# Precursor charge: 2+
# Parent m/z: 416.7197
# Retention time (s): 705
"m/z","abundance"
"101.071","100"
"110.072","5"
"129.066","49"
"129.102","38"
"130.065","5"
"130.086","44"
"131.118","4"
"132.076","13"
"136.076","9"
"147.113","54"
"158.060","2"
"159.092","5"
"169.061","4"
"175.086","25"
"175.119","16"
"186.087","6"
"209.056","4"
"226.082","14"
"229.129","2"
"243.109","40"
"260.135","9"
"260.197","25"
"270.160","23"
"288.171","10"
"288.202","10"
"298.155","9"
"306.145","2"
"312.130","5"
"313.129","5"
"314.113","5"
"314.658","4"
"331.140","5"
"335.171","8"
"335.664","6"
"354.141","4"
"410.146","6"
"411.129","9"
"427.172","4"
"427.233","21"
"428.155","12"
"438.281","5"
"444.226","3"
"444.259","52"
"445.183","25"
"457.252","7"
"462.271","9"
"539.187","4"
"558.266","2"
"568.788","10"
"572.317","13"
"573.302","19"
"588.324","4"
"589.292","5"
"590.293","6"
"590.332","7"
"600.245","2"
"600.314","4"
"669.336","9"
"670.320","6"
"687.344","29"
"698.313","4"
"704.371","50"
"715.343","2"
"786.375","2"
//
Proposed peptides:
#1 GANQW(ox)IK (prob. 90%)
Bond coverage: 5 of 6
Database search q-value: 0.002
Protein: Pyruvate dehydrogenase E1 component subunit alpha, somatic form, mitochondrial (PDHA1, P08559)
Residues: 379-385
Residues whose order the peaks leave open: G1-A2
Fragment assignments: {"a2": 101.071, "b2": 129.066, "y1-H2O": 129.102, "y1-NH3": 130.086, "y1": 147.113, "immonium W": 159.092, "internal AN": 186.087, "b3-NH3": 226.082, "b3": 243.109, "y2": 260.197, "internal QW(ox)": 331.140, "b4-NH3": 354.141, "internal QW(ox)I": 444.226, "y3-H2O": 444.259, "internal NQW(ox)": 445.183, "y3": 462.271, "internal NQW(ox)I": 558.266, "y4-H2O": 572.317, "y4-NH3": 573.302, "y4": 590.332, "y5-NH3": 687.344, "y5": 704.371}

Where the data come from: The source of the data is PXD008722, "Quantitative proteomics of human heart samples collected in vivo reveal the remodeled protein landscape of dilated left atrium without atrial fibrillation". Organism of origin: Homo sapiens. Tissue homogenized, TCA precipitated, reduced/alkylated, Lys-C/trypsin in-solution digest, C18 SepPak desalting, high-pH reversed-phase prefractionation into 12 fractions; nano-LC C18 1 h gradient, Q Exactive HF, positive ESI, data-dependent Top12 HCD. Sample details: material: right atrium biopsy; clinical group: mitral valve regurgitation; fraction: 6. The enzyme used for digestion was trypsin. How were the ions fragmented? By HCD.